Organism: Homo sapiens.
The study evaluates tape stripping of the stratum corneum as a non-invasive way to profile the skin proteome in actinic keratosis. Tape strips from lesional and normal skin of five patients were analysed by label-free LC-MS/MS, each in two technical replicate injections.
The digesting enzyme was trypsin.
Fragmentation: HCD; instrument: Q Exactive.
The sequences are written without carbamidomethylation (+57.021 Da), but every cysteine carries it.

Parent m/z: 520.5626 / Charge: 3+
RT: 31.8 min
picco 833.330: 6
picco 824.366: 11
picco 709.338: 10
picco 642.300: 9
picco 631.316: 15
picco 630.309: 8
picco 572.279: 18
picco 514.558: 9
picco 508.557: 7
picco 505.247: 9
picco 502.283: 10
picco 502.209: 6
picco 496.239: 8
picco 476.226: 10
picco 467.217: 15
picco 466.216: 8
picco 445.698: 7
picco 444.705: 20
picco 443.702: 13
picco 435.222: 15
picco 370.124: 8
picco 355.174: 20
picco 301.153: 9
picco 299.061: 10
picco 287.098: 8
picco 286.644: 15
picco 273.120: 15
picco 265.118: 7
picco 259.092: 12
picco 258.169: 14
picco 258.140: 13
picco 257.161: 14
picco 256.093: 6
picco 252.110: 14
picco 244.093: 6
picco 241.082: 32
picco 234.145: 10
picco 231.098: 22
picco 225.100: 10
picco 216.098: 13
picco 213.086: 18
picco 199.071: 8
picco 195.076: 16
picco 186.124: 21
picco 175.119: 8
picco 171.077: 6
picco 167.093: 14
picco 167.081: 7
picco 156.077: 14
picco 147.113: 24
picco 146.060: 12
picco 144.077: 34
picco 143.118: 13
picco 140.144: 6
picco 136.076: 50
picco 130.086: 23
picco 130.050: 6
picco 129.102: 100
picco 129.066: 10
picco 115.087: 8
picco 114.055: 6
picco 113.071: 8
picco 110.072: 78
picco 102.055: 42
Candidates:
* EEEYGKN[Deamidated]HHNSSK (confident, 99%)
Modifications: deamidation on N7
Precursor mass error: +0.7 ppm
Bonds covered: 8 of 12
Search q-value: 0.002
Organism: Homo sapiens
Order taken from the database: E3-Y4, G5-K6, N10-S11
Explained peaks:
* 129.102 = y1-H2O
* 110.072 = imm H
* 136.076 = imm Y
* 102.055 = a1
* 241.082 = b2-H2O
* 147.113 = y1
* 130.086 = y1-NH3
* 231.098 = a2
* 186.124 = GK internal
* 355.174 = y6(2+)
* 572.279 = y5
* 435.222 = y4
* 286.644 = y5(2+)
* 252.110 = HN internal
* 259.092 = b2
* 824.366 = y7
* 709.338 = y6
* 234.145 = y2
* 301.153 = GKN[Deamidated] internal
* 505.247 = y9(2+)
* 514.558 = parent-H2O(3+)
* 642.300 = y11-H2O(2+)
* 370.124 = b3-H2O
* 496.239 = y9-H2O(2+)
* 833.330 = b7-H2O